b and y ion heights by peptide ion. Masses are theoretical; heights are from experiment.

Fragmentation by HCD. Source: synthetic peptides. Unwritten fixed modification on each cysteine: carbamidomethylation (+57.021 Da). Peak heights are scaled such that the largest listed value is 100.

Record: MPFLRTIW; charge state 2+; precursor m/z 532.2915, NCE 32
[205.097, 19] (y1)
[229.101, 4] (b2)
[318.181, 1] (y2)
[376.169, 8] (b3)
[466.771, 54] (y7++)
[575.330, 12] (y4)
[645.354, 2] (b5)
[688.414, 43] (y5)
[746.402, 6] (b6)
[835.482, 85] (y6)
[859.486, 10] (b7)
[932.535, 100] (y7)

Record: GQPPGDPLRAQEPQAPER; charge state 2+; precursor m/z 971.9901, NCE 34
[175.119, 6] (y1)
[186.087, 3] (b2)
[401.214, 3] (y3)
[472.251, 1] (y4)
[591.305, 1] (y10++)
[696.373, 100] (y12++)
[697.363, 15] (y6)
[826.405, 1] (y7)
[879.450, 9] (y16++)
[954.464, 2] (y8)
[1025.501, 4] (y9)
[1246.617, 6] (b12)
[1542.766, 2] (b15)
[1768.861, 2] (b17)

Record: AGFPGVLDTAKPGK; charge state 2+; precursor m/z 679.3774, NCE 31
[147.113, 3] (y1)
[204.134, 3] (y2)
[276.134, 4] (b3)
[301.187, 30] (y3)
[429.282, 5] (y4)
[430.208, 3] (b5)
[464.777, 2] (y9++)
[493.287, 2] (y10++)
[529.277, 7] (b6)
[541.814, 100] (y11++)
[601.367, 12] (y6)
[615.348, 9] (y12++)
[642.361, 2] (b7)
[716.394, 20] (y7)
[829.478, 27] (y8)
[928.546, 6] (y9)
[985.568, 14] (y10)
[1082.620, 20] (y11)

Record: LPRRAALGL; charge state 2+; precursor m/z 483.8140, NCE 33
[132.102, 4] (y1)
[189.123, 11] (y2)
[262.177, 2] (b4++)
[297.695, 1] (b5++)
[302.207, 1] (y3)
[333.214, 2] (b6++)
[367.245, 6] (b3)
[378.746, 1] (y7++)
[389.756, 3] (b7++)
[418.267, 5] (b8++)
[427.272, 100] (y8++)
[600.383, 2] (y6)

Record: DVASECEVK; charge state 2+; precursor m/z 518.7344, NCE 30
[147.113, 12] (y1)
[215.103, 41] (b2)
[246.181, 3] (y2)
[286.140, 7] (b3)
[411.687, 3] (y7++)
[535.254, 9] (y4)
[664.297, 9] (y5)
[751.329, 35] (y6)
[822.366, 100] (y7)

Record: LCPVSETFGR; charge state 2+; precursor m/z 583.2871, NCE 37
[175.119, 5] (y1)
[232.140, 2] (y2)
[274.122, 15] (b2)
[379.209, 2] (y3)
[446.730, 6] (y8++)
[480.257, 10] (y4)
[526.745, 1] (y9++)
[609.299, 5] (y5)
[696.331, 46] (y6)
[795.400, 16] (y7)
[892.452, 100] (y8)

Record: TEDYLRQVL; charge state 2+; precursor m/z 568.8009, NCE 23
[132.102, 11] (y1)
[231.098, 60] (b2)
[231.170, 10] (y2)
[346.124, 25] (b3)
[359.229, 2] (y3)
[389.690, 1] (b6++)
[453.719, 47] (b7++)
[503.254, 38] (b8++)
[509.188, 8] (b4)
[515.330, 23] (y4)
[518.277, 2] (y8++)
[622.272, 4] (b5)
[628.414, 24] (y5)
[778.373, 9] (b6)
[791.477, 22] (y6)
[906.504, 100] (y7)
[1005.500, 15] (b8)
[1035.547, 4] (y8)

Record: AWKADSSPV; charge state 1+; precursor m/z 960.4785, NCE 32
[215.139, 67] (y2)
[258.124, 66] (b2)
[302.171, 6] (y3)
[386.219, 16] (b3)
[457.256, 100] (b4)
[572.283, 63] (b5)
[659.315, 39] (b6)
[703.362, 44] (y7)
[746.347, 95] (b7)
[889.441, 8] (y8)

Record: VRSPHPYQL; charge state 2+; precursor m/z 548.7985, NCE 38
[132.102, 2] (y1)
[256.177, 5] (b2)
[260.160, 6] (y2)
[289.164, 22] (b5++)
[337.690, 7] (b6++)
[343.209, 5] (b3)
[419.222, 9] (b7++)
[423.224, 2] (y3)
[440.262, 2] (b4)
[483.251, 5] (b8++)
[520.277, 4] (y4)
[577.320, 100] (b5)
[674.373, 2] (b6)
[837.437, 6] (b7)

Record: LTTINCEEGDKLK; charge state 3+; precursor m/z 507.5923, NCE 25
[147.113, 3] (y1)
[215.139, 23] (b2)
[260.197, 1] (y2)
[388.292, 2] (y3)
[489.732, 2] (y8++)
[546.753, 19] (y9++)
[560.340, 5] (y5)
[603.295, 14] (y10++)
[653.819, 100] (y11++)
[689.383, 4] (y6)
[704.343, 49] (y12++)
[818.425, 2] (y7)
[978.456, 2] (y8)
[1092.499, 4] (y9)

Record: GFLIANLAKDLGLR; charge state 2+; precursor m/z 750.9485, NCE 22
[175.119, 15] (y1)
[205.097, 11] (b2)
[288.203, 3] (y2)
[318.181, 61] (b3)
[345.224, 11] (y3)
[431.265, 20] (b4)
[458.309, 100] (y4)
[500.301, 7] (y9++)
[502.302, 14] (b5)
[535.819, 18] (y10++)
[573.336, 19] (y5)
[592.362, 39] (y11++)
[616.345, 8] (b6)
[648.904, 29] (y12++)
[701.430, 19] (y6)
[722.438, 9] (y13++)
[729.429, 13] (b7)
[772.468, 28] (y7)
[800.466, 5] (b8)
[885.552, 8] (y8)
[928.561, 2] (b9)
[999.595, 17] (y9)
[1043.588, 28] (b10)
[1070.632, 22] (y10)
[1156.672, 3] (b11)
[1183.716, 6] (y11)
[1213.694, 1] (b12)
[1326.778, 4] (b13)

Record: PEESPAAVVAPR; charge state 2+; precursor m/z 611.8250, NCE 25
[227.103, 53] (b2)
[272.172, 9] (y2)
[343.209, 13] (y3)
[356.145, 35] (b3)
[390.740, 6] (y8++)
[434.256, 2] (y9++)
[442.277, 13] (y4)
[443.177, 51] (b4)
[540.230, 2] (b5)
[541.346, 14] (y5)
[563.299, 2] (y11++)
[682.304, 6] (b7)
[683.420, 8] (y7)
[780.473, 100] (y8)
[867.505, 46] (y9)
[880.441, 6] (b9)
[951.478, 4] (b10)
[996.547, 67] (y10)
[1125.590, 18] (y11)

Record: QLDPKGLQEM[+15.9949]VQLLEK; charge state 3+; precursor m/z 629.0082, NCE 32
[147.113, 86] (y1)
[242.150, 35] (b2)
[276.155, 56] (y2)
[357.177, 10] (b3)
[365.229, 4] (y6++)
[389.239, 48] (y3)
[438.747, 6] (y7++)
[454.230, 3] (b4)
[502.324, 50] (y4)
[505.269, 4] (b9++)
[567.297, 4] (y9++)
[628.321, 9] (b11++)
[630.382, 53] (y5)
[639.346, 9] (b6)
[652.350, 4] (y11++)
[716.397, 16] (y12++)
[729.451, 54] (y6)
[752.430, 15] (b7)
[764.924, 100] (y13++)
[822.437, 19] (y14++)
[876.486, 25] (y7)
[878.979, 6] (y15++)
[1005.529, 29] (y8)
[1303.693, 7] (y11)

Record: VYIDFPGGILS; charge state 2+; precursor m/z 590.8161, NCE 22
[106.050, 13] (y1)
[219.134, 38] (y2)
[263.139, 16] (b2)
[376.223, 6] (b3)
[543.314, 39] (y6)
[638.318, 17] (b5)
[690.382, 7] (y7)
[849.414, 27] (b8)
[962.498, 100] (b9)
[1075.582, 10] (b10)